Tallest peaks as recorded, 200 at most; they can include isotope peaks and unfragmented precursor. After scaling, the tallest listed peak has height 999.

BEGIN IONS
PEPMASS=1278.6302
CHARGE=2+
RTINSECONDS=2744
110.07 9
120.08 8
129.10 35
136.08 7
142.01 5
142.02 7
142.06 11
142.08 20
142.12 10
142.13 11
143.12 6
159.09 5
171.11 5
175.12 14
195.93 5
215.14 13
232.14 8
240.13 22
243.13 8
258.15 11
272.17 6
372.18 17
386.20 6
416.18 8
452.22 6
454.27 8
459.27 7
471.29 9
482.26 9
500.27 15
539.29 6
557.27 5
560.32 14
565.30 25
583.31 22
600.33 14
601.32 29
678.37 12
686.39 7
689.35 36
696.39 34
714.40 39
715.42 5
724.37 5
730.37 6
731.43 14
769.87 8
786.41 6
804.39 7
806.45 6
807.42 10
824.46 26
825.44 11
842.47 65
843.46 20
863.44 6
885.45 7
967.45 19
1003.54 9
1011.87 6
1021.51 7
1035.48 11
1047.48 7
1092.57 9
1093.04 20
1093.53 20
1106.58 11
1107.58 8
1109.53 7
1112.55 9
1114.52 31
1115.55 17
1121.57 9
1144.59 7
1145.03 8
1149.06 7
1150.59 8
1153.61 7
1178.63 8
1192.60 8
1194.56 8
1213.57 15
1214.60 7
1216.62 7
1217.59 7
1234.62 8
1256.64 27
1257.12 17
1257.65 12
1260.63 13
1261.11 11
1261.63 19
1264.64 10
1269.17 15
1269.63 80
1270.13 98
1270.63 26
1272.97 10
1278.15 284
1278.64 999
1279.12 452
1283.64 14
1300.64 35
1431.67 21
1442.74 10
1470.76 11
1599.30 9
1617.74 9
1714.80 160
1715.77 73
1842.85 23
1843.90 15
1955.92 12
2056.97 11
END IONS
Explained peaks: 120.08 is imm(F); 136.08 is imm(Y); 143.12 is AV-CO internal; 159.09 is imm(W); 171.11 is AV internal; 175.12 is y1; 215.14 is a2; 232.14 is y2; 240.13 is EK-H2O internal; 243.13 is b2; 258.15 is EK internal; 372.18 is b3; 459.27 is y5; 471.29 is KTLQ internal; 482.26 is b4-H2O; 500.27 is b4; 560.32 is y6; 583.31 is b5-H2O; 601.32 is b5; 689.35 is y7; 696.39 is b6-H2O; 714.40 is b6; 786.41 is b13-H2O^2; 804.39 is y8; 824.46 is b7-H2O; 825.44 is b7-NH3; 842.47 is b7; 843.46 is b7 iso1; 967.45 is y9; 1093.04 is y19^2; 1093.53 is y19^2 iso1; 1114.52 is y10; 1149.06 is y20-NH3^2; 1213.57 is y11; 1256.64 is b10; 1257.65 is b10 iso1; 1269.63 is prec-H2O^2; 1270.13 is prec-H2O^2 iso1; 1270.63 is prec-H2O^2 iso2; 1300.64 is y12; 1431.67 is y13; 1442.74 is b12; 1617.74 is y14; 1714.80 is y15; 1842.85 is y16; 1955.92 is y17; 2056.97 is y18
Best match: EIEKTLQPWMSVFYDETGAVGR
Reliability: 99%
Mods: none | Formula: C115H174N28O36S | Precursor error: +3.6 ppm | Backbone bonds with an ion: 18 of 21 | Taxon: Akkermansia muciniphila | Observed mass: 2555.246 Da

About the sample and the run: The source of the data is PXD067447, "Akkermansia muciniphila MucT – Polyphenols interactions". The sample was taken from Akkermansia muciniphila ATCC BAA-835. The sample: strain: MucT (ATCC BAA-835); material: cells; medium: basal medium; treatment: vehicle control; time: 21 h. The protein sample was treated with trypsin for digestion. The fragmentation method was HCD, and the measurements were made on Orbitrap Exploris 480.